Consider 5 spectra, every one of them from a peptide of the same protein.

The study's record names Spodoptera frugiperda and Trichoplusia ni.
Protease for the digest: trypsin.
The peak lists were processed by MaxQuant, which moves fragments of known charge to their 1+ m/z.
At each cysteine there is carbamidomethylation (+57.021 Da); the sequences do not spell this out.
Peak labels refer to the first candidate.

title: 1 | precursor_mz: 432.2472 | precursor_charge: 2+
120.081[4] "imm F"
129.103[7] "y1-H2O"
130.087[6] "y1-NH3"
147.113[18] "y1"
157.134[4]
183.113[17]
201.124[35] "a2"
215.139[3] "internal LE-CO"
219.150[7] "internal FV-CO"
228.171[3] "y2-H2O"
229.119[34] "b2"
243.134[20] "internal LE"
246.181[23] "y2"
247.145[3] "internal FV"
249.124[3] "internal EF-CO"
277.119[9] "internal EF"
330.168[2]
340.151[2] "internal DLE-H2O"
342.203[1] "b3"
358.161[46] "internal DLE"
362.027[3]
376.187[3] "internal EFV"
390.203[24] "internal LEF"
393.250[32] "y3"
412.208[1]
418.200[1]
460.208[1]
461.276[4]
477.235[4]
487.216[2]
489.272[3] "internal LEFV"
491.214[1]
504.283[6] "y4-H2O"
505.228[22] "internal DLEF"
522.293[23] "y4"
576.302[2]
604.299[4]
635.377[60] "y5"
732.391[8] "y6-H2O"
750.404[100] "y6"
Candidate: LDLEFVK
Probability: 99%

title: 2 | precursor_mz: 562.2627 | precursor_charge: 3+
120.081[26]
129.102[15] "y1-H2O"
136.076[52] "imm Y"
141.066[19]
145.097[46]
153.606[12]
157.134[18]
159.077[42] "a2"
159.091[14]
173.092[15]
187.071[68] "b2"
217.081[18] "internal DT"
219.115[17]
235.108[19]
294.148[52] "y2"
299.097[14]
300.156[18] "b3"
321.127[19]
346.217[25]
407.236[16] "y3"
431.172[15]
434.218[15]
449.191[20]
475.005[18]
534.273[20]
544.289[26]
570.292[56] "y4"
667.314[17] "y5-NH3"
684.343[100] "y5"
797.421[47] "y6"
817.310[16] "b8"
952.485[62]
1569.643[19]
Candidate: GELADTDDALNYLM(+15.99)K
Probability: 99%

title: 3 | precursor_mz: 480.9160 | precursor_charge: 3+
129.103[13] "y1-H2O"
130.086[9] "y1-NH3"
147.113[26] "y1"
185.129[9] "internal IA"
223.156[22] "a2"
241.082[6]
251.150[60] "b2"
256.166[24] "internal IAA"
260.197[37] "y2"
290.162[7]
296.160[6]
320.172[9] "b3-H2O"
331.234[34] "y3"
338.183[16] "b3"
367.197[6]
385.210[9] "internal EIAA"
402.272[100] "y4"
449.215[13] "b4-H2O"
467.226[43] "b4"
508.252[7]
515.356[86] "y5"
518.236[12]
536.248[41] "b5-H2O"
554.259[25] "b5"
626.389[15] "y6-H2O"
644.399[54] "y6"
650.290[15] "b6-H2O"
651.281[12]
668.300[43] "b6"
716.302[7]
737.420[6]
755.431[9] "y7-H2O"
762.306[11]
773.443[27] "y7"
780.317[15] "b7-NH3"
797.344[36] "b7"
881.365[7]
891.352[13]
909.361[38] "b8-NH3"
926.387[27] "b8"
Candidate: HLSESNEEIAALK
Probability: 99%

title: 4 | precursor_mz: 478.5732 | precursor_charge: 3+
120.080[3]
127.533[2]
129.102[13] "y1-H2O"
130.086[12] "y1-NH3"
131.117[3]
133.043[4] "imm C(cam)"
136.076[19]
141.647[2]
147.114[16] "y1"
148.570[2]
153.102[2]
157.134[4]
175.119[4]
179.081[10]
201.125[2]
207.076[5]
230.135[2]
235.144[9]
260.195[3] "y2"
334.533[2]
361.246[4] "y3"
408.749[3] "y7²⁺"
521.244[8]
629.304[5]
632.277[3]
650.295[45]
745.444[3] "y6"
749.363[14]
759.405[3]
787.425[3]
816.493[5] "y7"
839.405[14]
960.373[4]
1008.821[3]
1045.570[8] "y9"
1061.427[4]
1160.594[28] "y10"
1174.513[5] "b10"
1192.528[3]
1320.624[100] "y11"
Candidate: ICDNDALRDTLK
Probability: 99%

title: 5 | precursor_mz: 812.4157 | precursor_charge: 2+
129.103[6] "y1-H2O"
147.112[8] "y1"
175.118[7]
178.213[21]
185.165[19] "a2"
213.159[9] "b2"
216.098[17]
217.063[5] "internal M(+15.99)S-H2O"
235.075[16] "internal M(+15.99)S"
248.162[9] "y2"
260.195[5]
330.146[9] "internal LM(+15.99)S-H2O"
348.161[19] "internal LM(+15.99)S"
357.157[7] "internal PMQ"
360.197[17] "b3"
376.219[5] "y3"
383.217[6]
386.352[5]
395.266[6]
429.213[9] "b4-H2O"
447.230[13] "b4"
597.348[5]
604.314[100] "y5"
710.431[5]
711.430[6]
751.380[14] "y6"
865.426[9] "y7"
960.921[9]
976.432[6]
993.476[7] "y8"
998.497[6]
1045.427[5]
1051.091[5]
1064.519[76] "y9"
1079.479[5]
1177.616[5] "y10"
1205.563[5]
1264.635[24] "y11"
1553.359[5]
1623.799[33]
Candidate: VLM(+15.99)SIAQNFPMQTK
Probability: 99%

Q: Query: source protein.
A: UDP-glucose:glycoprotein glucosyltransferase (LOC113492729, A0A7E5VCZ8, Trichoplusia ni).